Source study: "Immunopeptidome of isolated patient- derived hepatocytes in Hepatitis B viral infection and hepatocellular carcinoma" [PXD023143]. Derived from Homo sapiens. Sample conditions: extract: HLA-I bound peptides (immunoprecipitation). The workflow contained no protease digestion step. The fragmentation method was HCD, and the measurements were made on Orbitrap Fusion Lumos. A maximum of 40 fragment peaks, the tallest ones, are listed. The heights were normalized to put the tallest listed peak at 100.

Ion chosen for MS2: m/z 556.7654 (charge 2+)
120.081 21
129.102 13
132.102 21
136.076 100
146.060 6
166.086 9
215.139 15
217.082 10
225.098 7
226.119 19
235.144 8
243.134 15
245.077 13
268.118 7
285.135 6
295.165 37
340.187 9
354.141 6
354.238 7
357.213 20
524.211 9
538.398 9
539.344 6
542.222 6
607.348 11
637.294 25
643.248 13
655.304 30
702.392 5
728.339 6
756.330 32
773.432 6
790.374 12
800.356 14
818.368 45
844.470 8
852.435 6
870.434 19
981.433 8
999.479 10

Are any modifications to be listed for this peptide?
Modifications to report: none.

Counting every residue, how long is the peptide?
Residue count: 9.

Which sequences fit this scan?
SHETSLYYL (0.99)

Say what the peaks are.
y1	132.10
y2	295.17
b2	225.10
b3	354.14
b5	542.22
b6	655.30
b7	818.37
b8	981.43
b5-18	524.21
b6-18	637.29
b7-18	800.36
a7	790.37
imm(Y)	136.08

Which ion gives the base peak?
The identity of the m/z 136.076 peak is imm(Y): the immonium ion of tyrosine.

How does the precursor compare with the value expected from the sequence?
The calculated m/z equals 556.7666; accordingly, the error equals -2.1 ppm.

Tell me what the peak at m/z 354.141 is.
The peak at m/z 354.141 comes from b3, that is, the first 3 residues (SHE), charge 1+.